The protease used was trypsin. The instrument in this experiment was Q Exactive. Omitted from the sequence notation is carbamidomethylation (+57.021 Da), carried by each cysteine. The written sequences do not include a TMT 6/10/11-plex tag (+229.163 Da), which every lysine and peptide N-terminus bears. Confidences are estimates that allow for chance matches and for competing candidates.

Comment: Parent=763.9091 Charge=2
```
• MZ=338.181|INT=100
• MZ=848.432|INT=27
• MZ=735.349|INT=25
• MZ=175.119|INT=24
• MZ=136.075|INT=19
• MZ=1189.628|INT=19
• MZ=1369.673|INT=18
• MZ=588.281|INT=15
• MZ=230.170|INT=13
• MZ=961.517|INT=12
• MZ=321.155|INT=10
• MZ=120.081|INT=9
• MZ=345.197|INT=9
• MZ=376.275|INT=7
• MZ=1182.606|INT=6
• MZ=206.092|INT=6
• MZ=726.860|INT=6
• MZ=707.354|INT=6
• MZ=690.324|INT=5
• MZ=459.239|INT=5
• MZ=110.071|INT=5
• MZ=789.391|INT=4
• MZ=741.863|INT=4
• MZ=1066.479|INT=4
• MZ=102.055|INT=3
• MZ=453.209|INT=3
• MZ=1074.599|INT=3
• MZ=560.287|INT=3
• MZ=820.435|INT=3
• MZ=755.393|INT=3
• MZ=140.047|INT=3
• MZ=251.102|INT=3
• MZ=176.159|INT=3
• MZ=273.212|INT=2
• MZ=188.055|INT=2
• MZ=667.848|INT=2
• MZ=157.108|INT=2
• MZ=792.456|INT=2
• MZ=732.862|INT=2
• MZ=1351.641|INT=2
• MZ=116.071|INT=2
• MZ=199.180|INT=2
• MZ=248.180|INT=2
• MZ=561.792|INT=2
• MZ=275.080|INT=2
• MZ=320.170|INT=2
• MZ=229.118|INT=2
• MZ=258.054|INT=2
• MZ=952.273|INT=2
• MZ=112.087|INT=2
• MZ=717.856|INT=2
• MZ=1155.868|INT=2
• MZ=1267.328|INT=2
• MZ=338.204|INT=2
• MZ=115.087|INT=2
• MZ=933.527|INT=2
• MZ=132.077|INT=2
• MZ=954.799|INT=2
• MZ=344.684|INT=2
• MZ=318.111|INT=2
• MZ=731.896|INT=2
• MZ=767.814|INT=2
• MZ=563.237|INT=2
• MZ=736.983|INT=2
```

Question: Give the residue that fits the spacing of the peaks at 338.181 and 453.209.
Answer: The interval measures 115.028 and matches aspartate (D), residue mass 115.027.

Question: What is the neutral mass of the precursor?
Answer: 1525.804 Da, which is the difference m/z − 1.00728 multiplied by 2.

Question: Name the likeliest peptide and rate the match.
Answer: DNEFIIIDYR, very high, 99%

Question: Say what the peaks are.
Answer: immonium E = 102.055, immonium R-NH3 = 112.087, immonium F = 120.081, immonium Y = 136.075, y1-H2O = 157.108, y1 = 175.119, internal ID = 229.118, whole tag = 230.170, y2-H2O = 320.170, y2-NH3 = 321.155, y2 = 338.181, b1 = 345.197, y3 = 453.209, b2 = 459.239, a3 = 560.287, b3 = 588.281, a4 = 707.354, b4 = 735.349, prec-NH3^2+ = 755.393, y6 = 792.456, a5 = 820.435, b5 = 848.432, a6 = 933.527, b6 = 961.517, b7 = 1074.599, y9 = 1182.606, b8 = 1189.628